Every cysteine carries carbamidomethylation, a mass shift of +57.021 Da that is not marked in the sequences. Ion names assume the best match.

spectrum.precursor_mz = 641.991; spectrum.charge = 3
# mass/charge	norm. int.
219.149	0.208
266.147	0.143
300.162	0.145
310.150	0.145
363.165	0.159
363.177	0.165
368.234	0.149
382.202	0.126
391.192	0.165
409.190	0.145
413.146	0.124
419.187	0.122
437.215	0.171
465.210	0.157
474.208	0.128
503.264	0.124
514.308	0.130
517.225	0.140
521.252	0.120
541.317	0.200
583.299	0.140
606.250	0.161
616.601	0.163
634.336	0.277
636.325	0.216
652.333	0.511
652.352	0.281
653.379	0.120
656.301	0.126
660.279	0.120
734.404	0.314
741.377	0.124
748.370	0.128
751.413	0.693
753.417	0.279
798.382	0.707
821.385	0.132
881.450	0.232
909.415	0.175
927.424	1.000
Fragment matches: 300.162 = a3; 310.150 = b3-H2O; 363.165 = int(GGTF); 465.210 = b5-NH3; 521.252 = b6-H2O; 583.299 = y5; 634.336 = b7-H2O; 636.325 = precursor-NH3+++; 652.333 = b7; 751.413 = b8; 798.382 = y8; 881.450 = b9-NH3; 909.415 = y9-H2O; 927.424 = y9
Interpretation: QQAGPGLVFVEGGTFTMGK 0.90
PTMs: none | Monoisotopic mass: 1922.9560 Da | Share of listed intensity explained: 53% | Backbone bonds with an ion: 5 of 18 | Neutral mass: 1922.951 Da | Order not shown by the fragments: Q1-L7, F9-V10, G12-T14, F15-K19

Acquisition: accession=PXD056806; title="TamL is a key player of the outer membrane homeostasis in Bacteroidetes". Taxon: Flavobacterium johnsoniae. The sample: medium: CYE medium. Proteolysis was carried out with trypsin. Recorded on timsTOF Pro.